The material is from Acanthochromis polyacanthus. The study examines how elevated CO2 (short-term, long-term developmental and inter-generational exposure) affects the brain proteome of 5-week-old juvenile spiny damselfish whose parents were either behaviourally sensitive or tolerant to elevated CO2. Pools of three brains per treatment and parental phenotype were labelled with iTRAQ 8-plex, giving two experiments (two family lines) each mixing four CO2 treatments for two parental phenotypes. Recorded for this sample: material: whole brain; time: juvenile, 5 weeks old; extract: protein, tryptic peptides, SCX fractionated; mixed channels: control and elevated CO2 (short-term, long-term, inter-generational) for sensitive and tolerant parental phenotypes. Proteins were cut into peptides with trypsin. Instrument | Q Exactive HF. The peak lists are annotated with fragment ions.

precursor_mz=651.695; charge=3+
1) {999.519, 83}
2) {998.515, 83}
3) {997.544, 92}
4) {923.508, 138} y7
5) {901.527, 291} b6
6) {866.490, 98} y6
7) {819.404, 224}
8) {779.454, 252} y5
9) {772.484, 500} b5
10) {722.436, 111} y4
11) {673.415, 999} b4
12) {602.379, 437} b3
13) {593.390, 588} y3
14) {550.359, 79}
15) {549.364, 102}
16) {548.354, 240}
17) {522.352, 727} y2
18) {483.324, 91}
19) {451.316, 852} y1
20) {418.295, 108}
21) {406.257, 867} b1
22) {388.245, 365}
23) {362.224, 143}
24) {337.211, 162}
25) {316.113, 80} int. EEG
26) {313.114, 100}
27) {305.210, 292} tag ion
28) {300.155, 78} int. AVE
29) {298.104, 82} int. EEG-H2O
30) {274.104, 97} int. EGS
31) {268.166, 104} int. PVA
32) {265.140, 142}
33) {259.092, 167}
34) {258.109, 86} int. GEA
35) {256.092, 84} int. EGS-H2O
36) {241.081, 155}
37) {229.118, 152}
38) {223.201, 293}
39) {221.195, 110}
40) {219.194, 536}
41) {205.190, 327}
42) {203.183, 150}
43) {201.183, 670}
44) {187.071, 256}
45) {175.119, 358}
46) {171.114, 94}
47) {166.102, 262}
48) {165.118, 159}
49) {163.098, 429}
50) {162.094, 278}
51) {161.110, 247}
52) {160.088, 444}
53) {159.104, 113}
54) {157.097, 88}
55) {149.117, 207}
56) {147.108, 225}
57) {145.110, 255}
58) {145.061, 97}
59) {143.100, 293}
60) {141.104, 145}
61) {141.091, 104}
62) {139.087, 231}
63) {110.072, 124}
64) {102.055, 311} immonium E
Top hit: [iTRAQ8plex]-TPVAVEEGSGEAAK[iTRAQ8plex], probability 99%
Modified residues: an iTRAQ 8-plex tag on the N-terminus and an iTRAQ 8-plex tag on K14; Molecular formula: C70[13C]14H141N21[15N]2O29; Intensity explained: 44%; Bond coverage: 12 of 13; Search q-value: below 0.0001; From protein: Si:ch211-137a8.4 (A0A3Q1GQ58); Position in protein: 536-549; Neutral mass: 1952.063 Da; Order taken from the database: P2-V3